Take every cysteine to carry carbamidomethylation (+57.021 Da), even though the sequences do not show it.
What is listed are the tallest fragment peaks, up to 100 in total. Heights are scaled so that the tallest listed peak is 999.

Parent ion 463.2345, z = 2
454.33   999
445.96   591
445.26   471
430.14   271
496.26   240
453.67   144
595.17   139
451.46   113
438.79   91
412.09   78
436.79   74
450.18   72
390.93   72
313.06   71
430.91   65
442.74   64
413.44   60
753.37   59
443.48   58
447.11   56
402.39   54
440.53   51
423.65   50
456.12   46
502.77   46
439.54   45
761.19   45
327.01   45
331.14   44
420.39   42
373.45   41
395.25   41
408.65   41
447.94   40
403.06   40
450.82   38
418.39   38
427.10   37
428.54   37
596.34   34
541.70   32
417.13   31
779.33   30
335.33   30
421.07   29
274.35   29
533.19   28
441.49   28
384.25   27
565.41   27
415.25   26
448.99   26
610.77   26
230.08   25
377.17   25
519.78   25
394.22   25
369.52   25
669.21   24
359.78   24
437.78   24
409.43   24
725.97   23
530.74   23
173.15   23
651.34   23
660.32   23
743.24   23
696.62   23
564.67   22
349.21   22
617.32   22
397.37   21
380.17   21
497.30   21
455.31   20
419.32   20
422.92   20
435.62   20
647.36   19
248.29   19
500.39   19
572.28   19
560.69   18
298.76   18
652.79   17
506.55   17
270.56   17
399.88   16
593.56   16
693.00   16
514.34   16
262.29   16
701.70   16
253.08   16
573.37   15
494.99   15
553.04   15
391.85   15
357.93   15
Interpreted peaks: y2 331.14; y3 430.14; y6 753.37; b2 173.15; b3 230.08; b5 496.26; b6 595.17; parent-H2O^2 454.33; b6 iso1 596.34
First choice: TAGVS[Phospho]VRR (80%) or T[Phospho]NLSVRR (5%) or T[Phospho]AGVSVRR (5%)
Protein: (thale cress) hypothetical protein (At1g29240, A0A178WN36)
Location: 21-28

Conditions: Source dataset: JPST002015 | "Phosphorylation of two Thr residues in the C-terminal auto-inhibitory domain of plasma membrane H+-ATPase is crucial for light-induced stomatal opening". Derived from Arabidopsis thaliana. Recorded for this sample: material: guard cell protoplasts; extract: phosphopeptides (HAMMOC enrichment). Protein cleavage by trypsin. Spectrometer: LTQ Orbitrap. The fragment scans are low resolution (about ±0.5 m/z).